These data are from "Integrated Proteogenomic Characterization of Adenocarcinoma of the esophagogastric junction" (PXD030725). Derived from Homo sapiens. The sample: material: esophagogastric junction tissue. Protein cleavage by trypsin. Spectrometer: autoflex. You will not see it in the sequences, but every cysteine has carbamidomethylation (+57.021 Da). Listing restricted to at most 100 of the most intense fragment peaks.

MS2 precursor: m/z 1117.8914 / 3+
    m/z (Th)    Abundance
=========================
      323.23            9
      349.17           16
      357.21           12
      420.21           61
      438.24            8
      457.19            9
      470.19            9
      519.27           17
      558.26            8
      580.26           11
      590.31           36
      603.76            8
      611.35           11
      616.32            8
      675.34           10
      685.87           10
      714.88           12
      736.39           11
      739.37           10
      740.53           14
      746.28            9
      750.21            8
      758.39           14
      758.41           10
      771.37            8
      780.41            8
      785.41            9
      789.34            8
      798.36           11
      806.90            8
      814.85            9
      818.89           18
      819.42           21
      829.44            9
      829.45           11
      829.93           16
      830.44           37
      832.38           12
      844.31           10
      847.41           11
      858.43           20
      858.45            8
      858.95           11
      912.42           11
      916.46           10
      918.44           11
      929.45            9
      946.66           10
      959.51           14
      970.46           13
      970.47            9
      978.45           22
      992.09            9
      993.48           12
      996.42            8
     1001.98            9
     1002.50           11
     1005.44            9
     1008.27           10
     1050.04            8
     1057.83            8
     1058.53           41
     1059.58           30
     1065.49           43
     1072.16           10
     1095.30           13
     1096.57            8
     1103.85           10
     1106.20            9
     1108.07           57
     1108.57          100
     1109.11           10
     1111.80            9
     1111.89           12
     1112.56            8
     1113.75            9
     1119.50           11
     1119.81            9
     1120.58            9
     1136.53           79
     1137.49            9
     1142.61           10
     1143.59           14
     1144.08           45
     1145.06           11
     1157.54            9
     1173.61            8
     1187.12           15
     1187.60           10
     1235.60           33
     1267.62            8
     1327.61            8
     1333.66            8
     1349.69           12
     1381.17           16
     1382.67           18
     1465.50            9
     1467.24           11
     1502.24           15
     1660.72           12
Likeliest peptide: NHP(+15.99)VPVIAM(+15.99)VNGLAAAAGCQLVASCDIAVASDK (very weak); else NHPVP(+15.99)VIAM(+15.99)VNGLAAAAGCQLVASCDIAVASDK (very weak)
Measured neutral mass: 3350.652 Da
Peak annotations under the best match:
349.17	y(3)
420.21	y(4)
519.27	y(5)
590.31	y(6)
785.41	b(16)-18^2+
818.89	y(15)^2+
829.93	b(17)^2+
847.41	y(16)^2+
858.45	b(18)^2+
858.95	b(18)^2+ iso1
918.44	y(18)^2+
929.45	b(19)-18^2+
978.45	y(9)
993.48	b(20)-18^2+
1002.50	b(20)^2+
1050.04	b(21)-18^2+
1065.49	y(10)
1108.57	b(22)^2+
1111.89	precursor-18^3+
1119.50	y(11)-17
1136.53	y(11)
1144.08	b(23)^2+
1187.60	b(24)^2+
1235.60	y(12)
1267.62	b(25)^2+
1502.24	b(30)^2+